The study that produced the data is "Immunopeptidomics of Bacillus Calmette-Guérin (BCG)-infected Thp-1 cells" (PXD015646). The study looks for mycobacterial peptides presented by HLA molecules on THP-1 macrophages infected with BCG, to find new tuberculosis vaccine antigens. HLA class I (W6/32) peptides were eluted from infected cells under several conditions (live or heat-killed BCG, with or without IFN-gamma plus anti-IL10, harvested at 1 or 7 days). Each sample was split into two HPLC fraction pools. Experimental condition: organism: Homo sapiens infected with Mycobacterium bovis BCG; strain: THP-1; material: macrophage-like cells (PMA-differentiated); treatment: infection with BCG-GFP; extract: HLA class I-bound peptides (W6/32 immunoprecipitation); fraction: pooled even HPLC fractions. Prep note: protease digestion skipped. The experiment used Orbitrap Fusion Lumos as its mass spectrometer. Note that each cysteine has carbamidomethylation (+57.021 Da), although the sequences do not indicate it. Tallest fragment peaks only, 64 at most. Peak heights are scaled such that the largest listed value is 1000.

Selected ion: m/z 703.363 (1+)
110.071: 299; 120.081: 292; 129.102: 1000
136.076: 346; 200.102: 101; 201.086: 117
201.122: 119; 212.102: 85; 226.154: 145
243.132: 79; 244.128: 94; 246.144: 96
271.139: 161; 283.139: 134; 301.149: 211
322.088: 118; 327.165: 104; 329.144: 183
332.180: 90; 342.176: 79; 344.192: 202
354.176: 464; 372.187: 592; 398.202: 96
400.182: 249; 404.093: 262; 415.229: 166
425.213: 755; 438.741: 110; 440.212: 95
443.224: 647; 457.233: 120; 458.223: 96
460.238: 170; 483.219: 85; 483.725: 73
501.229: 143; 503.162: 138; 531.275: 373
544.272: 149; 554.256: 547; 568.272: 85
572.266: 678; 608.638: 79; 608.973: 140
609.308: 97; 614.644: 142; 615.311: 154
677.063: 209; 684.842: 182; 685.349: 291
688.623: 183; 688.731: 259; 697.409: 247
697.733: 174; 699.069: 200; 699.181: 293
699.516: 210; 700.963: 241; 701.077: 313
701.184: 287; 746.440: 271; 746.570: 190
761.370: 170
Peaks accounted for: 332.180 [y3 +AEL], 460.238 [y5 +GA], 531.275 [y6 +A], 244.128 [b3 +TAA], 301.149 [b4 +G], 372.187 [b5 +A], 443.224 [b6 +A], 572.266 [b7 +E], 243.132 [y2-H2O], 283.139 [b4-H2O], 354.176 [b5-H2O], 425.213 [b6-H2O], 554.256 [b7-H2O], 344.192 [a5], 415.229 [a6], 544.272 [a7], 685.349 [precursor-H2O], 200.102 [int. AAG], 271.139 [int. AAGA], 329.144 [int. GAAE]
Candidate peptides:
1. TAAGAAEL | near certain, 99%
Modified residues: none
Molecular formula: C29H50N8O12
Calculated mass: 702.3548 Da
Share of listed intensity explained: 42%
Measured neutral mass: 702.356 Da